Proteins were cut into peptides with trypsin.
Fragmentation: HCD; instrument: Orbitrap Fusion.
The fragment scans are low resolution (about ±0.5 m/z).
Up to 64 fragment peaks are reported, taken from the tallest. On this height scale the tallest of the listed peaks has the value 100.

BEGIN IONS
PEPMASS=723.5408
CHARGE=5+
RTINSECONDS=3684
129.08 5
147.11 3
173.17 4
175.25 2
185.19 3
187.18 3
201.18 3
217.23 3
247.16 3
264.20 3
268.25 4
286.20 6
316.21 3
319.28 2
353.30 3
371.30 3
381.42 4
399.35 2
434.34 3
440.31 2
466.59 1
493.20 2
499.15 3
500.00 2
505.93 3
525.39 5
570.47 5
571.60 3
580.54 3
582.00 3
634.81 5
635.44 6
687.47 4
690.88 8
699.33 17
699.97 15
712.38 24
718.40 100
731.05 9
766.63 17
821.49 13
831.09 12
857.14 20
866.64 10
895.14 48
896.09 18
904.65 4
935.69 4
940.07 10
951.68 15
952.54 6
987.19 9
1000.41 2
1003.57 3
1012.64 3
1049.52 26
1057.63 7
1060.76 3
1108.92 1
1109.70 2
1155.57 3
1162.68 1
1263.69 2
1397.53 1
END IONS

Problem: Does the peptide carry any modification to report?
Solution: None to report.

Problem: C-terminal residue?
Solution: R (arginine).

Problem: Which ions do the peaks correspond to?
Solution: 175.25 -> y1; 440.31 -> b8(2+); 505.93 -> b9(2+); 570.47 -> b10(2+); 687.47 -> y11(2+); 699.33 -> b12(2+); 731.05 -> y12(2+); 766.63 -> y13(2+); 821.49 -> b14(2+); 831.09 -> y14(2+); 857.14 -> b15(2+); 866.64 -> y15(2+); 895.14 -> y16(2+); 951.68 -> y17(2+); 987.19 -> y18(2+); 1060.76 -> y19(2+); 1397.53 -> b12

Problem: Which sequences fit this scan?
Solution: QRDHGEVGMEEEPFALGAEASNFQQEPIARDR - confident, 99%

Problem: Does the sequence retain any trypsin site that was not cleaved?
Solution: Count: 2. Location: after R2 and R30.

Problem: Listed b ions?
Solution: b8, b9, b10, b12, b14 and b15.

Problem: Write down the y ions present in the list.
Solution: y1, y11, y12, y13, y14, y15, y16, y17, y18 and y19.

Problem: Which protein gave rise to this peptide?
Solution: Synaptopodin (Synpo, Q8CC35), residues 639 to 670.